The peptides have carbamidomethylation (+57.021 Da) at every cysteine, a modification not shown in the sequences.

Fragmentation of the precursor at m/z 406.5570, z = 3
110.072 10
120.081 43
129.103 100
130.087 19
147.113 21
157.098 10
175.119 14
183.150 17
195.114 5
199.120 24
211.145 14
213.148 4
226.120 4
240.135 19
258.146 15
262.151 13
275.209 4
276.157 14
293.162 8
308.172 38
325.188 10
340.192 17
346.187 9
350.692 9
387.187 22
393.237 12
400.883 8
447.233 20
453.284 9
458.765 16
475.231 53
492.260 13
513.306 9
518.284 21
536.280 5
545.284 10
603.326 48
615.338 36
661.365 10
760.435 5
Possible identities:
* [Acetyl]-RFEKPLEEK (0.99)
PTMs: acetylation on the N-terminus | Calculated mass: 1216.6452 Da | Precursor error: +3.3 ppm | Matched intensity: 74% | Bond coverage: 7 of 8 | From protein: SERPINE1 mRNA-binding protein 1 (SERBP1, Q8NC51) | Measured neutral mass: 1216.649 Da
Peak labels:
m/z 120.081: imm. F
m/z 129.103: y1-18
m/z 130.087: y1-17
m/z 147.113: y1
m/z 183.150: PL-28 internal
m/z 199.120: b1
m/z 211.145: PL internal
m/z 258.146: y2-18
m/z 276.157: y2
m/z 293.162: b4-18^2
m/z 308.172: y5^2
m/z 346.187: b2
m/z 350.692: b5^2
m/z 387.187: y3-18
m/z 400.883: p-17^3
m/z 447.233: a3
m/z 475.231: b3
m/z 518.284: y4
m/z 536.280: b8^2
m/z 603.326: b4
m/z 615.338: y5

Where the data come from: The sample under study is from Homo sapiens. enzyme=trypsin. Acquired with HCD fragmentation.